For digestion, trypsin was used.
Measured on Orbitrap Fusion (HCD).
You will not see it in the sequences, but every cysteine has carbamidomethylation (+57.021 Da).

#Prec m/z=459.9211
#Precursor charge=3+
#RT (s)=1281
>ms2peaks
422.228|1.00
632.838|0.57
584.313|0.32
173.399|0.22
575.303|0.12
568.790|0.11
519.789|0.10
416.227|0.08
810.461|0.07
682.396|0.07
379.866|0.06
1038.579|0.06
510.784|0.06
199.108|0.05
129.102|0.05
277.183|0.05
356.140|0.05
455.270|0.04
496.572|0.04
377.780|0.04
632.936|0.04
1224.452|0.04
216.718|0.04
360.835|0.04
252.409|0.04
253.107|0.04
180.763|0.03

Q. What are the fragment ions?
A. 129.102 y1-H2O; 277.183 y4 2+; 422.228 y10 3+; 455.270 y7 2+; 510.784 y8-H2O 2+; 519.789 y8 2+; 575.303 y9-H2O 2+; 584.313 y9 2+; 632.838 y10 2+; 682.396 y5; 810.461 y6; 1038.579 y8

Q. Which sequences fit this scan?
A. LPEEVQEHLRK
Est. probability: 0.99